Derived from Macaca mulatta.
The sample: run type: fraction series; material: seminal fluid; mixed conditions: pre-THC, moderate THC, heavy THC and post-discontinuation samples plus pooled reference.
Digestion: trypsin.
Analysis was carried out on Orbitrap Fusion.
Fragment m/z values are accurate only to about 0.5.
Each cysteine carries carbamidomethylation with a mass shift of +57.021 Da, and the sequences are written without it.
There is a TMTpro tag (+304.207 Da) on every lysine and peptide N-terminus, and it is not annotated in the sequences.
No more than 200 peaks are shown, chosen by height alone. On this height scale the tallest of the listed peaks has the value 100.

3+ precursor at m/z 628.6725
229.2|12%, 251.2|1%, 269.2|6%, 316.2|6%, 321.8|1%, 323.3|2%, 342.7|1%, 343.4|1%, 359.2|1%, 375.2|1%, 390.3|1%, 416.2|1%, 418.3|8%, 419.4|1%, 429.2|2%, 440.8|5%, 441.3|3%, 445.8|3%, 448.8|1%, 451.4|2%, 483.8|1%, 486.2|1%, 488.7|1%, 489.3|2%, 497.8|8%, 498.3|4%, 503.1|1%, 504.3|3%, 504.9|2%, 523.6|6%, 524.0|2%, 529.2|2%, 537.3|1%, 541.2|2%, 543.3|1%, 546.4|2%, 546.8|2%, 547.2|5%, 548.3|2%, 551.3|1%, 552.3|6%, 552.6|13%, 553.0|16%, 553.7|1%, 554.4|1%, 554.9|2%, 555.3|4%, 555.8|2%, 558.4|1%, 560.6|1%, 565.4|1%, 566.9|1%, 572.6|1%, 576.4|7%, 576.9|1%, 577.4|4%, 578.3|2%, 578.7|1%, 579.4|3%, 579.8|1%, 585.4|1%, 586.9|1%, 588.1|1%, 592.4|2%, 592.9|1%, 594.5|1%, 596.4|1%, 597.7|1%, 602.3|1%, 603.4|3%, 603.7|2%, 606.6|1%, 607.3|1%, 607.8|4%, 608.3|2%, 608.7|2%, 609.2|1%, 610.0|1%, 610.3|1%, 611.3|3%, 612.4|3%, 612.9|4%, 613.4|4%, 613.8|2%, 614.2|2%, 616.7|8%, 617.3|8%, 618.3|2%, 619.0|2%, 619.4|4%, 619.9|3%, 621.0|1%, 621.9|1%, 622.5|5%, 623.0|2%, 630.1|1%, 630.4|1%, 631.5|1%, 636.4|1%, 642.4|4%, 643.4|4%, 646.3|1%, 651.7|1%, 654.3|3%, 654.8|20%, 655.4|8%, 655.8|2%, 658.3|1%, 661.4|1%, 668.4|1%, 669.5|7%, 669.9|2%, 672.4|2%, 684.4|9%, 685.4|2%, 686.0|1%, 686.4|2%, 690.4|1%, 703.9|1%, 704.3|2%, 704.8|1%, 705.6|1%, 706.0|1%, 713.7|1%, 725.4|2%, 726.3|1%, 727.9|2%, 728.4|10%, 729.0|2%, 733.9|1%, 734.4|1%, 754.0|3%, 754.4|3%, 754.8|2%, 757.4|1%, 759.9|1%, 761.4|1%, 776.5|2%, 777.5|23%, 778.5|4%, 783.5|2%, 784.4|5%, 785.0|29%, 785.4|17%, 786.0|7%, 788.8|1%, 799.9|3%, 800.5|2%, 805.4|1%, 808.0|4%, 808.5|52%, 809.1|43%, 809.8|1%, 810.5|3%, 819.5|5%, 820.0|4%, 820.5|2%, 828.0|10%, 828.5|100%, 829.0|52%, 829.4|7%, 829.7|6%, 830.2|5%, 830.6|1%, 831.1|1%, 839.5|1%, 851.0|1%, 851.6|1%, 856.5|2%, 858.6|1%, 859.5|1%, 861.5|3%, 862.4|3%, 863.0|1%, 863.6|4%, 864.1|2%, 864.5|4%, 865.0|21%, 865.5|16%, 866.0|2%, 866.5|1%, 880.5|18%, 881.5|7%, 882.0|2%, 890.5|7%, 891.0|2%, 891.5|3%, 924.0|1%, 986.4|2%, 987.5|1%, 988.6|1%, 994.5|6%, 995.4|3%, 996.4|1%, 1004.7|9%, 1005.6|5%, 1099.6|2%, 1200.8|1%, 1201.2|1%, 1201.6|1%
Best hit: LPDFINPVHYDLH
Probability: 0.99
Could also be: none found
Modifications: only the fixed ones; Calculated monoisotopic mass: 1882.9902 Da; Mass error: +2.9 ppm; Intensity explained: 22%; Cleavages seen: 8 of 12; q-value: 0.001
Peak annotations: 269.2 -> y2, 684.4 -> y5, 880.5 -> y7, 440.8 -> y7^2, 994.5 -> y8, 497.8 -> y8^2, 418.3 -> b1, 777.5 -> b4, 890.5 -> b5, 1004.7 -> b6, 669.5 -> b9^2, 808.5 -> b11^2, 865.0 -> b12^2, 419.4 -> b1 iso1, 778.5 -> b4 iso1, 881.5 -> y7 iso1, 995.4 -> y8 iso1, 1005.6 -> b6 iso1